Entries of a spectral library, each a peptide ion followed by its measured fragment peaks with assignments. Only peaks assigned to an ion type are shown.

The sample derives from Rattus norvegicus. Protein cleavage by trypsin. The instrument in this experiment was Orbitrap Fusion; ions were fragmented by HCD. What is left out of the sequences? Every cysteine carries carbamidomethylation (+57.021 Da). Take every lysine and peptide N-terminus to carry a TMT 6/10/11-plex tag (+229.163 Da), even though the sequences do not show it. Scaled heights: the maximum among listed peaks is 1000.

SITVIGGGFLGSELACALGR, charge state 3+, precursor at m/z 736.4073
120.081/1000 <imm(F)>
175.119/117 <y_1>
230.170/810 <cleaved tag>
232.140/105 <y_2>
317.202/80 <b_1>
345.159/104 <internal LAC>
430.287/114 <b_2>
513.324/62 <b_3-H2O>
531.335/255 <b_3>
576.292/132 <y_5>
602.409/107 <a_4>
612.395/68 <b_4-H2O>
630.403/540 <b_4>
647.330/257 <y_6>
743.487/212 <b_5>
760.414/136 <y_7>
857.528/94 <b_7>
889.454/71 <y_8>
914.553/548 <b_8>
976.488/88 <y_9>
1033.510/500 <y_10>
1033.625/114 <a_9>
1061.618/198 <b_9>
1146.595/78 <y_11>
Confidence: almost certain

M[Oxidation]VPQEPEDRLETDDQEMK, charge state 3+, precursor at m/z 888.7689
230.170/1000 <cleaved tag>
342.130/54 <internal PED>
355.161/90 <internal PQE>
358.266/174 <y_1-H2O>
376.276/261 <y_1>
377.206/193 <b_1>
412.276/318 <b_2-CH4SO>
448.280/39 <a_2>
476.275/57 <b_2>
498.230/26 <internal PEDR>
507.317/181 <y_2>
581.257/22 <internal PQEPE>
636.360/69 <y_3>
637.388/73 <b_4-CH4SO>
747.381/117 <y_10++>
764.418/117 <y_4>
766.431/101 <b_5-CH4SO>
804.891/79 <y_11++>
830.428/32 <b_5>
861.432/51 <y_5-H2O>
867.436/142 <parent-CH4SO+++>
879.446/123 <y_5>
917.939/116 <y_13++>
992.526/26 <b_7-CH4SO>
994.472/28 <y_6>
1095.015/143 <y_16++>
1144.546/24 <y_17++>
1206.551/24 <y_8-H2O>
1224.564/43 <y_8>
1337.641/43 <y_9>
Confidence: almost certain